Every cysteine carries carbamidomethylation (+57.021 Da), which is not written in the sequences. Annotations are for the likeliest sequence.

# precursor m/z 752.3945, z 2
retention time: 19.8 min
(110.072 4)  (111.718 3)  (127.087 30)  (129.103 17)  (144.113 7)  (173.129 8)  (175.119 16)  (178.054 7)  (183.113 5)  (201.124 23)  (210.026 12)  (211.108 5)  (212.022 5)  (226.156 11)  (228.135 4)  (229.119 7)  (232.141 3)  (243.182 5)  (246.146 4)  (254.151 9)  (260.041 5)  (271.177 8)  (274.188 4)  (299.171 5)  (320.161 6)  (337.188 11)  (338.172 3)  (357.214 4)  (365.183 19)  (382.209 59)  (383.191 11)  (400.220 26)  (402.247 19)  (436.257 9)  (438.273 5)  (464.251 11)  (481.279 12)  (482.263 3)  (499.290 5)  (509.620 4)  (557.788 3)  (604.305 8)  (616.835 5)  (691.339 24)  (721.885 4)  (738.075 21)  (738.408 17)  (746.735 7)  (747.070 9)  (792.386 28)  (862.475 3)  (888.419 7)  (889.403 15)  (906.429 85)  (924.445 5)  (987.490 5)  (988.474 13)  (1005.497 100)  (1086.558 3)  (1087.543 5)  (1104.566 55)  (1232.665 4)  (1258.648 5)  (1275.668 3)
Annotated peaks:
m/z 175.119: y1 +R
m/z 274.188: y2 +V
m/z 402.247: y3 +Q
m/z 604.305: y5 +SD
m/z 691.339: y6 +S
m/z 792.386: y7 +T
m/z 906.429: y8 +N
m/z 1005.497: y9 +V
m/z 1104.566: y10 +V
m/z 1275.668: y11 +K(+43.01)
m/z 229.119: b2 +EV
m/z 400.220: b3 +K(+43.01)
m/z 499.290: b4 +V
m/z 888.419: y8-H2O
m/z 889.403: y8-NH3
m/z 987.490: y9-H2O
m/z 988.474: y9-NH3
m/z 1086.558: y10-H2O
m/z 1087.543: y10-NH3
m/z 1258.648: y11-NH3
m/z 211.108: b2-H2O
m/z 382.209: b3-H2O
m/z 383.191: b3-NH3
m/z 481.279: b4-H2O
m/z 482.263: b4-NH3
m/z 201.124: a2
m/z 228.135: int(QV)
m/z 243.182: int(VK(+43.01)-CO)
m/z 271.177: int(VK(+43.01))
Interpretation: EVK(+43.01)VVNTSSDQVR
Confidence: good
Alternatives: none close
Formula: C61H106N20O24; Calculated monoisotopic mass: 1502.7689 Da; Precursor error: +3.7 ppm; Bond coverage: 10 of 12; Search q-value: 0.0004

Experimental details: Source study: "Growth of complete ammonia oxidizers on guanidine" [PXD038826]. The sample was obtained from Candidatus Nitrospira inopinata. For digestion, trypsin was used. For these measurements the instrument was Q Exactive HF and fragmentation was done by HCD.